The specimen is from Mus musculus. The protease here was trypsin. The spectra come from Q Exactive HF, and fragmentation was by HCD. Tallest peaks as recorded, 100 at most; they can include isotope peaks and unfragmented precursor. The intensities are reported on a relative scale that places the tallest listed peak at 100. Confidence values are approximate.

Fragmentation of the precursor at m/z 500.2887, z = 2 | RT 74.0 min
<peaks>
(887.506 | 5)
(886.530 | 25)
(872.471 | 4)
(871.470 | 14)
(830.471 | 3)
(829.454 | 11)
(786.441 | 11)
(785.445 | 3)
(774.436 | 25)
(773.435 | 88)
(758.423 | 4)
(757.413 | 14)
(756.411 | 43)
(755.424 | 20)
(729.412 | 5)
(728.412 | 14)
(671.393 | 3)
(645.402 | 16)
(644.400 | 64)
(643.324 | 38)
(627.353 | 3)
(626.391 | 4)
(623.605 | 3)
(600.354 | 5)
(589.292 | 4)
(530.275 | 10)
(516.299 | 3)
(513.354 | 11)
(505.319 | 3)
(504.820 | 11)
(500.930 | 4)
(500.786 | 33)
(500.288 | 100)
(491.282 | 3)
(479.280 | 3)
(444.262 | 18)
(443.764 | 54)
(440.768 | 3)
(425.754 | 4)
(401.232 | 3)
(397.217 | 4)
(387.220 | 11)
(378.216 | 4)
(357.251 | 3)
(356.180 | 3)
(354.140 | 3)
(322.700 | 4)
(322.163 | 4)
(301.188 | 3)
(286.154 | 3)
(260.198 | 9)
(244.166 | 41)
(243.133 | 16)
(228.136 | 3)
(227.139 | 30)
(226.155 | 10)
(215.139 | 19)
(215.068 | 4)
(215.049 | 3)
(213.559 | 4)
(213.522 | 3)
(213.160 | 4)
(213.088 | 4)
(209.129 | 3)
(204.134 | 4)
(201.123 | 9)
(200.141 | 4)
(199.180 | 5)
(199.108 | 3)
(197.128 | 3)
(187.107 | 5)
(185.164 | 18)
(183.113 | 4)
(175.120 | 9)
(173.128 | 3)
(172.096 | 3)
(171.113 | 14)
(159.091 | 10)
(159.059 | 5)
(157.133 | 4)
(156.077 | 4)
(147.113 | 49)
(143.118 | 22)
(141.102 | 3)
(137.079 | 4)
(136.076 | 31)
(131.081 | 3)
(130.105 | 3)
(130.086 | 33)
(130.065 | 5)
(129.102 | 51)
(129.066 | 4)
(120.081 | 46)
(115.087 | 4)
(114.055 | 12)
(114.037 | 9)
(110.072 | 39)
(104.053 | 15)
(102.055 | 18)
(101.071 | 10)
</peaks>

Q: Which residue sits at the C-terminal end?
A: Lysine (K).

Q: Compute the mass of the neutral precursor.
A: 998.563 Da, from (m/z − 1.00728) × 2.

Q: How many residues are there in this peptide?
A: The peptide has 8 residues.

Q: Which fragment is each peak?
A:
y1 147.113
y2 244.166
y3 357.251
y4 513.354
y5 644.400
y5++ 322.700
y6 773.435
y6++ 387.220
y7 886.530
y7++ 443.764
b1 114.055
b2 227.139
b3 356.180
b5 643.324
b5++ 322.163
b6 756.411
y1-H2O 129.102
y1-NH3 130.086
y2-H2O 226.155
y6-H2O 755.424
y6-H2O++ 378.216
b2-H2O 209.129
a6 728.412
prec-H2O++ 491.282
prec++ 500.288
int LE-CO 215.139
int LE 243.133
int MRL 401.232
int LEMR 530.275
immonium E 102.055
immonium M 104.053
y1-H2O M+1 130.105
y7++ M+1 444.262
prec++ M+1 500.786
y5 M+1 645.402
a6 M+1 729.412
b6 M+1 757.413
b6 M+2 758.423
y6 M+1 774.436

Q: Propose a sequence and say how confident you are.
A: (ac)-ALEMRLPK
Confidence: very strong, 99%